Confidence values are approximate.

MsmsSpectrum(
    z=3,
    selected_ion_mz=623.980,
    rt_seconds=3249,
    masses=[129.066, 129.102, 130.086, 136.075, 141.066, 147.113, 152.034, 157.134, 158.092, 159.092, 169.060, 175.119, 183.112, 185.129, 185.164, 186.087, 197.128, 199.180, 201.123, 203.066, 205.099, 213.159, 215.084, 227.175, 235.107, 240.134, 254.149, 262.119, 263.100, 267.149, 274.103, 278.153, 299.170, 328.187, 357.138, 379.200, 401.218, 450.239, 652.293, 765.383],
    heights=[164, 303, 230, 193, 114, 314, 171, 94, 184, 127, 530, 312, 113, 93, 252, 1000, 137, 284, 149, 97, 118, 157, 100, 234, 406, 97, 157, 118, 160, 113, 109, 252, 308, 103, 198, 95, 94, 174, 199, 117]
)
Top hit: GQILVDFFNALSDATMK (90%)
Mods: none
Formula: C84H132N20O26S
Share of listed intensity explained: 74%
Bond coverage: 8 of 16
Protein match: Excitatory amino acid transporter 3 (SLC1A1, P43005)
Residues: 233-249
Species: Homo sapiens
Precursor neutral mass: 1868.918 Da
Order taken from the database: G1-Q2, L4-A10, S12-D13
Identified fragments: 186.087 b2, 169.060 b2-NH3, 235.107 int DF-CO, 147.113 y1, 299.170 b3, 129.102 y1-H2O, 199.180 int IL-CO, 185.164 int LV-CO, 278.153 y2, 227.175 int IL, 130.086 y1-NH3, 652.293 y6, 158.092 a2, 450.239 y4, 263.100 int DF, 213.159 int LV, 201.123 int LS, 262.119 int FN, 765.383 y7, 183.112 int LS-H2O, 274.103 int SDA, 328.187 int LVD, 203.066 int SD, 379.200 y3, 157.134 int AL-CO, 185.129 int AL

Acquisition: The biological material was derived from Homo sapiens. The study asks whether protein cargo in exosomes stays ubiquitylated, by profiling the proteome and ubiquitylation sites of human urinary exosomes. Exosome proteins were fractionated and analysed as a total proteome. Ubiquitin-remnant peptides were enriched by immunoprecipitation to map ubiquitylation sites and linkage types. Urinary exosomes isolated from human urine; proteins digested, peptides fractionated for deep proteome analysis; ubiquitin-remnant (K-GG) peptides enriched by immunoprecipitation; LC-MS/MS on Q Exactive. Conditions of this sample: material: urinary exosomes. Cleavage enzyme: trypsin. The experiment used HCD for fragmentation.